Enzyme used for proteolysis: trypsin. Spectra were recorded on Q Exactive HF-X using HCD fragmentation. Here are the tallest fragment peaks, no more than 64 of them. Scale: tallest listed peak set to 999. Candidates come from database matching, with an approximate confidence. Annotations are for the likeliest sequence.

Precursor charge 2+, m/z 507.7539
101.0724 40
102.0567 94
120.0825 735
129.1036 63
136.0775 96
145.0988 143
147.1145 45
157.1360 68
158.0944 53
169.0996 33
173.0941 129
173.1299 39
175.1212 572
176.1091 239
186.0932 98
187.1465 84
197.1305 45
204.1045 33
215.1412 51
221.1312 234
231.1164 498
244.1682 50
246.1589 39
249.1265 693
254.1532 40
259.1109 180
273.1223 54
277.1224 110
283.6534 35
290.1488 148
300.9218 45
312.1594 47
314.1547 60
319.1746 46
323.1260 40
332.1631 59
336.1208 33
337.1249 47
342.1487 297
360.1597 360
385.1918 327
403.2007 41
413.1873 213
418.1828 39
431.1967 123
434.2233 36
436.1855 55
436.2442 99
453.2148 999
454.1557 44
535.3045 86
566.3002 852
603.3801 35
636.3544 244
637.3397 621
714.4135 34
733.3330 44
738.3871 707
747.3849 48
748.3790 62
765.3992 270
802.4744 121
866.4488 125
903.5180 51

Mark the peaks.
175.12,y1
290.15,y2
453.21,y3
566.30,y4
283.65,y4^2
637.34,y5
319.17,y5^2
738.39,y6
277.12,b2
158.09,y1-17
273.12,y2-17
436.19,y3-17
434.22,y7-18^2
259.11,b2-18
360.16,b3-18
431.20,b4-18
102.06,a1
249.13,a2
145.10,int(TA-28)
173.09,int(TA)
120.08,imm(F)
136.08,imm(Y)

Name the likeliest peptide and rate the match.
EFTAIYDR [near certain]
Probable second peptide in the scan: FTETVFNR (2+), giving y4 535.30, y5 636.35, y6 765.40, y7 866.45